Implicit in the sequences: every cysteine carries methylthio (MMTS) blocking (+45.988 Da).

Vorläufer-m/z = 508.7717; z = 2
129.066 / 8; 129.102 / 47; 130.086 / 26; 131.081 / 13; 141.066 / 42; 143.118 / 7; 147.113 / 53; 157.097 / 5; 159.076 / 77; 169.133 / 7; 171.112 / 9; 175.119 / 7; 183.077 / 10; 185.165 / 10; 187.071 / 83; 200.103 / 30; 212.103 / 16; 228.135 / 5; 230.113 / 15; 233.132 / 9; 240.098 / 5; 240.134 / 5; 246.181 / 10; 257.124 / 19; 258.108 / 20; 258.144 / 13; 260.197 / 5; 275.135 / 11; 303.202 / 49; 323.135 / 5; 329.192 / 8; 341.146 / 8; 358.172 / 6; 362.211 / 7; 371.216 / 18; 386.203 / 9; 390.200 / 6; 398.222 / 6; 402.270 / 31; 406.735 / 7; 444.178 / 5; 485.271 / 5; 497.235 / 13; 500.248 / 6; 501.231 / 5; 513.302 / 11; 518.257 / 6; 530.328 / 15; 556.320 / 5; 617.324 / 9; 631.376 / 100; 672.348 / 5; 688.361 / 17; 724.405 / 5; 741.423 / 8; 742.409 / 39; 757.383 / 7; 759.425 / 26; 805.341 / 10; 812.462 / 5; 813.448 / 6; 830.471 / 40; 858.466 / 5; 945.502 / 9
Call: ADAQTQVGVK
Confidence in the match: high
PTMs: none
Elemental formula: C42H73N13O16
Calculated mass: 1015.5298 Da
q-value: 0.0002
From protein: Uncharacterized protein (AXG93_1962s1700, A0A176WF98)
Measured neutral mass: 1015.529 Da
Order not shown by the fragments: none
Fragment assignments: 129.10 (y1-H2O); 130.09 (y1-NH3); 147.11 (y1); 157.10 (VG internal); 159.08 (a2); 187.07 (b2); 200.10 (AQ internal); 228.14 (QV internal); 230.11 (a3); 240.10 (b3-H2O); 246.18 (y2); 258.11 (b3); 303.20 (y3); 358.17 (QTQ internal); 371.22 (y7-H2O++); 386.20 (TQVG internal); 402.27 (y4); 406.74 (y8-H2O++); 513.30 (y5-NH3); 530.33 (y5); 631.38 (y6); 741.42 (y7-H2O); 742.41 (y7-NH3); 812.46 (y8-H2O); 813.45 (y8-NH3); 830.47 (y8); 945.50 (y9)

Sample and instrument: The sample originates from Marchantia polymorpha. Digest: trypsin. Instrument: Orbitrap Exploris 480 (fragmentation by HCD).